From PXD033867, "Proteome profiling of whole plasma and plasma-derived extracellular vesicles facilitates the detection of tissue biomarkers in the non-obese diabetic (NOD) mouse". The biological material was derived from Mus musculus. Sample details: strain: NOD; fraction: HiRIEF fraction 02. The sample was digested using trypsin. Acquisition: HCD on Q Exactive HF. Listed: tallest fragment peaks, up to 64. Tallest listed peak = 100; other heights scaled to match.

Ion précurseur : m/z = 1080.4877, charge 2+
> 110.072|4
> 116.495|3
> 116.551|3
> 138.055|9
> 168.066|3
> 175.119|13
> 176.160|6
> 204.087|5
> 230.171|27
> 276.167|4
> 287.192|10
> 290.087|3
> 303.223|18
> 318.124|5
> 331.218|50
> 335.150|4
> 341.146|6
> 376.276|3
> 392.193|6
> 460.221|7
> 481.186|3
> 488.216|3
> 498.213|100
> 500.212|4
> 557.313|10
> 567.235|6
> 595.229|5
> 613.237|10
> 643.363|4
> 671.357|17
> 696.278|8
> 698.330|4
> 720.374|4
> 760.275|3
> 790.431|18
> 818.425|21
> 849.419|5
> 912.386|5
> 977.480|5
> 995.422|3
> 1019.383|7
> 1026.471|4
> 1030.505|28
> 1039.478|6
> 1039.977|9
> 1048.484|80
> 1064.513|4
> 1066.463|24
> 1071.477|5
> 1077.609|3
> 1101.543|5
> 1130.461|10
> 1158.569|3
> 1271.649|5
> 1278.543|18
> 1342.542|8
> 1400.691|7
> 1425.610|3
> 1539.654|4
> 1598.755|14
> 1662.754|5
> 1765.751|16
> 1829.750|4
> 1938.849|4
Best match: (+229.16)-TPENFPDAGLEM(+15.99)N(+0.98)YC(+57.02)R
Estimated probability: 99%
Chemical formula: C89[13C]4H139N22[15N]O32S2
Theoretical neutral mass: 2158.9502 Da
Intensity explained: 81%
Bond coverage: 13 of 15
Protein: Plasminogen (Plg, P20918)
Residues: 412-427
Protein's organism: Mus musculus
Measured neutral mass: 2158.961 Da
Order not shown by the fragments: P2-E3, P6-D7
Identified fragments:
y1 175.119
y2 335.150
y3 498.213
y4 613.237
y5 760.275
y9 1130.461
y11 1342.542
y15 1829.750
b1 331.218
b3 557.313
b4 671.357
b5 818.425
b7 1030.505
b8 1101.543
b9 1158.569
b10 1271.649
b11 1400.691
b13 1662.754
y2-NH3 318.124
y3-NH3 481.186
y4-H2O 595.229
y5-CH4SO 696.278
y8-CH4SO 995.422
y9-CH4SO 1066.463
y11-CH4SO 1278.543
y12-CH4SO 1425.610
y13-CH4SO 1539.654
y15-CH4SO 1765.751
b13-CH4SO 1598.755
a1 303.223
a4 643.363
a5 790.431
parent-CH4SO++ 1048.484
parent-H2O++ 1071.477
int PEN 341.146
int PENF 488.216
whole tag 230.171